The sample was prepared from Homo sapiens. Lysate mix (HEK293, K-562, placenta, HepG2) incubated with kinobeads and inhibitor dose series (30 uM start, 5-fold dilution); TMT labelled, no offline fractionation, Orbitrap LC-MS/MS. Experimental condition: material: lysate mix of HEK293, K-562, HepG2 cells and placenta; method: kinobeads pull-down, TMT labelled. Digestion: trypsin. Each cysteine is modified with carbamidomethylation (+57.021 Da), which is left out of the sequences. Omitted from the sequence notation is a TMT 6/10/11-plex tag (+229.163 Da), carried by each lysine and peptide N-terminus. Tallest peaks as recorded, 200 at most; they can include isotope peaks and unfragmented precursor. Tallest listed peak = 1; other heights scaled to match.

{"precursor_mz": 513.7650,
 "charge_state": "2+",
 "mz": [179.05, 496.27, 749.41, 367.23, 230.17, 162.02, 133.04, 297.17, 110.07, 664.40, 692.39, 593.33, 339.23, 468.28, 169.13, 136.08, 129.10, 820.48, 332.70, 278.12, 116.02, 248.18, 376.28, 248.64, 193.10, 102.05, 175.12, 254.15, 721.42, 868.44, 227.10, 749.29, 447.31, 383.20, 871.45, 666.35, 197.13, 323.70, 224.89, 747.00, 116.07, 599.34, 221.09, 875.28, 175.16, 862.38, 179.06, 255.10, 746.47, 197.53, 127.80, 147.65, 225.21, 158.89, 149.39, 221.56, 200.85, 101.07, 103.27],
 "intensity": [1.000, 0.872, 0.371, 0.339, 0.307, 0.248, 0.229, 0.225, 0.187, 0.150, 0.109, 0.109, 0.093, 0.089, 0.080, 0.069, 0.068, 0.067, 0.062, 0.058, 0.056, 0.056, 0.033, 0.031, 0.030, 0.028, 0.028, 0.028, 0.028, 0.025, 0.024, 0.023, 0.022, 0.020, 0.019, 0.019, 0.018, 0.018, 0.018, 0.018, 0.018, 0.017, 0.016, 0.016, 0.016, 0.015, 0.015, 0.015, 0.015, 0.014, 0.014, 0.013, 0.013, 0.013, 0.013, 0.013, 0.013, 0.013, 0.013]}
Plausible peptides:
* HEPVGVC | 99%
Mods: only the fixed ones
Chemical formula: C41[13C]4H72N11[15N]O13S
Backbone bonds with an ion: 6 of 6
Precursor neutral mass: 1025.515 Da
Stretches of unproven order: none
Assigned peaks:
* 179.05 = y1
* 496.27 = b2
* 749.41 = b5
* 367.23 = b1
* 230.17 = tag ion
* 133.04 = imm. C(cam)
* 110.07 = imm. H
* 664.40 = a4
* 692.39 = b4
* 593.33 = b3
* 339.23 = a1
* 468.28 = a2
* 169.13 = int. PV-CO
* 278.12 = y2
* 102.05 = imm. E
* 254.15 = int. PVG
* 721.42 = a5
* 227.10 = int. EP
* 197.13 = int. PV